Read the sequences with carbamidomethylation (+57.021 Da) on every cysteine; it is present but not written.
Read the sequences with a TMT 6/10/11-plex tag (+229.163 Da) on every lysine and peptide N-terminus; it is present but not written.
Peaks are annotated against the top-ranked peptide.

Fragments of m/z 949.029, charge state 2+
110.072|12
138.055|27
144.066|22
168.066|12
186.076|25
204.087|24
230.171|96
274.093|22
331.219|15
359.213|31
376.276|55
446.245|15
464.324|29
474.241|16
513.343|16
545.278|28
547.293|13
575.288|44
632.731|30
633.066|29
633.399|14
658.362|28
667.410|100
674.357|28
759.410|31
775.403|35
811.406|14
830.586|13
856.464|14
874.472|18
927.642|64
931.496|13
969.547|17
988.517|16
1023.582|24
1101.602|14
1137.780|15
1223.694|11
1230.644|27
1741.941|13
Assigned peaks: H immonium at 110.07; intact tag at 230.17; a1 at 331.22; b1 at 359.21; y1 at 376.28; b2 at 446.25; a3 at 547.29; b3 at 575.29; y4 at 667.41; b4 at 674.36; b5 at 775.40; b6-H2O at 856.46; b6 at 874.47; b7 at 931.50; b8 at 988.52; y8 at 1023.58; b9 at 1101.60; y10 at 1223.69; b10 at 1230.64
Peptide call: ESEVTVGGLEPGHK
Certainty: near certain, 99%
Also possible: none
Modifications: only the fixed ones
Molecular formula: C77[13C]8H139N19[15N]2O27
Monoisotopic mass: 1896.0358 Da
Matched intensity: 54%
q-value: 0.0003
Stretches of unproven order: P11-H13

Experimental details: Organism(s): Homo sapiens. Conditions of this sample: run type: fraction series; material: synovial tissue; mixed groups: rheumatoid arthritis pools and osteoarthritis pools; extract: high pH reversed-phase peptide fraction. Proteolytic enzyme: trypsin. Which instrument and fragmentation? Q Exactive and HCD.